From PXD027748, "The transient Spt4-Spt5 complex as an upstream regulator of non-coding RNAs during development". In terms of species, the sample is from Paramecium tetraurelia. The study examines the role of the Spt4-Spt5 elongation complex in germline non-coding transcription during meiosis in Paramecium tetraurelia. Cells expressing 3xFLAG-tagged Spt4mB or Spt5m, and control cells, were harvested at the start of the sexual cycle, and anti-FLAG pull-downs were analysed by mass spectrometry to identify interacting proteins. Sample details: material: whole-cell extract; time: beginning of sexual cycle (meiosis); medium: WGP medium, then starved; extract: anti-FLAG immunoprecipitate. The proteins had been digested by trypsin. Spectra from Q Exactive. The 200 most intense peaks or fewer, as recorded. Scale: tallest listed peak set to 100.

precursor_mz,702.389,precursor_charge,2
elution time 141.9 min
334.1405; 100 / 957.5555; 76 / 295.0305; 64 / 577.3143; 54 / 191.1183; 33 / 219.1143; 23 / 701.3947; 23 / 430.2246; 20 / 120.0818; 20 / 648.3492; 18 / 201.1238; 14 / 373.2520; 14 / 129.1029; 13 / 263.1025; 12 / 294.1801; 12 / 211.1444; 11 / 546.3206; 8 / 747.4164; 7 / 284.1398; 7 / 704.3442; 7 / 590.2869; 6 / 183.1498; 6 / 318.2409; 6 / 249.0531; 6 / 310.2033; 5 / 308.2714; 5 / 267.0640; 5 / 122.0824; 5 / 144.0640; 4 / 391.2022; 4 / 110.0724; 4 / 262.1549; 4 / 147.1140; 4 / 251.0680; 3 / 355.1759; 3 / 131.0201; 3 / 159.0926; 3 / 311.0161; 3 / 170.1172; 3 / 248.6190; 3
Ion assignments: 147.1140 y1 +K | 294.1801 y2 +F | 577.3143 y4 +PW | 648.3492 y5 +A | 747.4164 y6 +V | 957.5555 y8 +PL | 219.1143 b2 +AF | 334.1405 b3 +D | 129.1029 y1-H2O | 191.1183 a2 | 183.1498 int. IP-CO | 211.1444 int. IP | 263.1025 int. FD | 284.1398 int. PW | 355.1759 int. APW | 120.0818 F immonium | 159.0926 W immonium
Match: AFDIPLVAPWFK
Probability correct: 0.99
Mods: none
Monoisotopic mass: 1402.7649 Da
Bond coverage: 8 of 11